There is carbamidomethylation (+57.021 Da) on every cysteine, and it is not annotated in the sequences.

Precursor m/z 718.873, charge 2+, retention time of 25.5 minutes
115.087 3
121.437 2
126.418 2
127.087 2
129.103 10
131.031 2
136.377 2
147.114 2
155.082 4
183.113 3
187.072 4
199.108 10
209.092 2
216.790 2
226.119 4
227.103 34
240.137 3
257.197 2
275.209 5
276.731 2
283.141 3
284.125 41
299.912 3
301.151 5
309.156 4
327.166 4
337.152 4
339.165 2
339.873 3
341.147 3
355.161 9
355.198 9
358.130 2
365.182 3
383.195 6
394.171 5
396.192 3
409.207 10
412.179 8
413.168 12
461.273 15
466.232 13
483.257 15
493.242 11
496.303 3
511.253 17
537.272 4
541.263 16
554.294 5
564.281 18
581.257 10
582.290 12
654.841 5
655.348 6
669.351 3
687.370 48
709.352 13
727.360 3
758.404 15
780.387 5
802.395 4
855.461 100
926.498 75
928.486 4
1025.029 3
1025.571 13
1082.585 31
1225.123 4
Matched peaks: 147.114 (y(1) +K) | 275.209 (y(2) +K) | 461.273 (y(4) +GE) | 687.370 (y(6) +PE) | 758.404 (y(7) +A) | 855.461 (y(8) +P) | 926.498 (y(9) +A) | 1025.571 (y(10) +V) | 1082.585 (y(11) +G) | 654.841 (y(13)^2+ +PE) | 226.119 (b(3) +AGP) | 355.161 (b(4) +E) | 412.179 (b(5) +G) | 511.253 (b(6) +V) | 582.290 (b(7) +A) | 129.103 (y(1)-H2O) | 257.197 (y(2)-H2O) | 669.351 (y(6)-H2O) | 337.152 (b(4)-H2O) | 394.171 (b(5)-H2O) | 493.242 (b(6)-H2O) | 564.281 (b(7)-H2O) | 327.166 (a(4)) | 483.257 (a(6)) | 554.294 (a(7)) | 127.087 (int(GP-CO)) | 155.082 (int(GP)) | 187.072 (int(EG)) | 199.108 (int(PE-CO)) | 209.092 (int(PE-H2O)) | 227.103 (int(PE)) | 240.137 (int(APA)) | 284.125 (int(GPE)) | 341.147 (int(GPEG)) | 383.195 (int(PEGV)) | 413.168 (int(PEGE)) | 541.263 (int(PEGEK)) | 581.257 (int(PAPEGE)) | 655.348 (y(13)^2+ 13C)
Suggested sequence: AGPEGVAPAPEGEKK (99%)
Chemical formula: C62H101N17O22; Theoretical neutral mass: 1435.7307 Da; Bond coverage: 11 of 14; From protein: Hypoxia up-regulated protein 1 (HYOU1, Q9Y4L1); Location: 672-686; Measured neutral mass: 1435.731 Da; Order taken from the database: A1-G2, P10-E11, G12-E13

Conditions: The sample was sourced from Homo sapiens. These are HCD spectra.